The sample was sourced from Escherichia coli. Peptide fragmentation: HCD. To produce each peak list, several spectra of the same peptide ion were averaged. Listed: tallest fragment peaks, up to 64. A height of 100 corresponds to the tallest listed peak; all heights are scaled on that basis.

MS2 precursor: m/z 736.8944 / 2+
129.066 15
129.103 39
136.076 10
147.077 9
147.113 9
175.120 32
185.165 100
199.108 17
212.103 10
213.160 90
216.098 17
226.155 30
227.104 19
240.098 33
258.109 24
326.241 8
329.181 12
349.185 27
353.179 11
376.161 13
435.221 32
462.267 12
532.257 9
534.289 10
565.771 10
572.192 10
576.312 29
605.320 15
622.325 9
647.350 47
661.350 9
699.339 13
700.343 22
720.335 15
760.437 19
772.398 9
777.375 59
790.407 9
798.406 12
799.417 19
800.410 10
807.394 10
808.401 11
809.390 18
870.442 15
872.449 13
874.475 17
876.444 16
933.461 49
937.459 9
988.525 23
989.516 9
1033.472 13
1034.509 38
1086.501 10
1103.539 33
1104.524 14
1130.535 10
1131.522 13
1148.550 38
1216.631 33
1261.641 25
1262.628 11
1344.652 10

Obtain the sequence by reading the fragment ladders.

The 2+ precursor at m/z 736.8944 corresponds to a neutral mass of 1471.774 Da.

y ladder, starting at 19.018 for water plus a proton, read from the C-terminus:
y1 175.120: +156.102 = R
y3 349.185: +174.065 = a gap that could be A + C, or S + S
y4 462.267: +113.082 = L/I
y5 576.312: +114.045 = N
y6 647.350: +71.038 = A
y7 760.437: +113.087 = L/I
y8 874.475: +114.038 = N
y9 988.525: +114.050 = N
y10 1103.539: +115.014 = D
y11 1216.631: +113.092 = L/I
Spacing between the final y ion and MH+: 256.15 = a gap that could be K + Q

The steps fix {256.15}LDNNLANL{174.065}R, where a mass stands for residues that they leave open. Read L as L or I.

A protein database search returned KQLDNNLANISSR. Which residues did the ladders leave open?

256.15 Da is KQ, whose residues add up to 256.154.
174.065 Da is SS, whose residues add up to 174.064.
The peptide's calculated mass is 1471.774 Da.

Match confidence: very high
Marked peaks:
m/z 175.12: y1+
m/z 349.19: y3+
m/z 462.27: y4+
m/z 576.31: y5+
m/z 647.35: y6+
m/z 760.44: y7+
m/z 874.48: y8+
m/z 988.53: y9+
m/z 989.52: y9+ iso1
m/z 1103.54: y10+
m/z 1104.52: y10+ iso1
m/z 1216.63: y11+